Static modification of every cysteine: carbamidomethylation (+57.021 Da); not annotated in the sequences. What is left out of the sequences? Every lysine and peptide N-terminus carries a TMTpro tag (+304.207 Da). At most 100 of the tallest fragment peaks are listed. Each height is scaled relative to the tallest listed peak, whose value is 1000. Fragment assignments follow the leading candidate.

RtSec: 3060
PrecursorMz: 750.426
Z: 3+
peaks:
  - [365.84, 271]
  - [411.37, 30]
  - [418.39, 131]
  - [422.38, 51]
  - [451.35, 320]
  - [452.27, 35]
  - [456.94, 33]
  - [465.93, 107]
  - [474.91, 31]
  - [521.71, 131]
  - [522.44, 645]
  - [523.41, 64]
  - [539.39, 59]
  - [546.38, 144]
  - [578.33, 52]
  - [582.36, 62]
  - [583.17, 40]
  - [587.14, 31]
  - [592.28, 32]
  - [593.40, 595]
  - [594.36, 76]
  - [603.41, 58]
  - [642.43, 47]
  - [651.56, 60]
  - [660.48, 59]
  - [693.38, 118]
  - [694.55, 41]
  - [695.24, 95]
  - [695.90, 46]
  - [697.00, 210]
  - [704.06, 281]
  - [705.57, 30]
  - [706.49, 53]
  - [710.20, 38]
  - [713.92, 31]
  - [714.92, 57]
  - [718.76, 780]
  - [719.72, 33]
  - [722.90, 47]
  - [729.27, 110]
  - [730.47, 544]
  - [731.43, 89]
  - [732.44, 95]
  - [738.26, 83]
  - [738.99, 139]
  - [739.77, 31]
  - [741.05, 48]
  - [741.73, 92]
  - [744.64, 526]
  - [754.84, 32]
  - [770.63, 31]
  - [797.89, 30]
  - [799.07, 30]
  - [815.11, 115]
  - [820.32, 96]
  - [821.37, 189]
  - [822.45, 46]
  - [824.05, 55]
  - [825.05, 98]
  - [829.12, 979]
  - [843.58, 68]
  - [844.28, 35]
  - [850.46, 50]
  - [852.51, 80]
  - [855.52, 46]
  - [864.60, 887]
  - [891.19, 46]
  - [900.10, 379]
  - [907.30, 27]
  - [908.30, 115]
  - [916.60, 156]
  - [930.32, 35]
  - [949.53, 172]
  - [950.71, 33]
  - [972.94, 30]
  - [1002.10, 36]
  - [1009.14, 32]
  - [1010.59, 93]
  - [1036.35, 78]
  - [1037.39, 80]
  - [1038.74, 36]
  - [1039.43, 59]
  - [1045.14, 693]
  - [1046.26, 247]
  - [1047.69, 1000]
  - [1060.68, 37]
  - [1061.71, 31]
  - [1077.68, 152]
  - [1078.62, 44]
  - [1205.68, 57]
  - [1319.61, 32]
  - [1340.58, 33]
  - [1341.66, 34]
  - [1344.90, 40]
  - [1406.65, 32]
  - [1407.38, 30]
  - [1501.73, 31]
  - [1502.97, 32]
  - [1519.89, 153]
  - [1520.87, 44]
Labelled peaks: 365.84: y4++, 418.39: b1, 451.35: y1, 452.27: y1 iso1, 465.93: y6++, 522.44: y2, 523.41: y2 iso1, 546.38: b2, 593.40: y3, 603.41: b7++, 660.48: b8++, 693.38: b3, 694.55: b3 iso1, 704.06: b9++, 714.92: y10++, 730.47: y4, 731.43: y4 iso1, 744.64: prec-H2O+++, 820.32: b11-H2O++ or b11-NH3++, 821.37: b4, 822.45: b4 iso1, 829.12: b11++, 843.58: y5, 852.51: y12++, 864.60: b12++, 900.10: b13++, 916.60: y13++, 949.53: b5, 950.71: b5 iso1, 1077.68: b6, 1078.62: b6 iso1, 1205.68: b7, 1319.61: b8, 1406.65: b9, 1519.89: b10, 1520.87: b10 iso1
First choice: LQFQQQQNSIHAAK - very strong
PTMs: only the fixed ones
Formula: C87[13C]14H163N25[15N]4O28
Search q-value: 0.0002
Protein: Zinc finger CCCH domain-containing protein 14 (ZC3H14, Q6PJT7)
Location: 232-245
Protein's organism: Homo sapiens

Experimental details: Species of origin: Homo sapiens. Experimental condition: material: cultured cells; health: pancreatic ductal adenocarcinoma (KRAS mutant); extract: total peptides (global proteome); multiplexed conditions: SCH772984 1 uM vs vehicle (DMSO), 1 h and 24 h; fraction: 16. The digest was prepared with trypsin. Recorded with CID fragmentation (instrument: Orbitrap Fusion Lumos). Fragment m/z values are accurate only to about 0.5.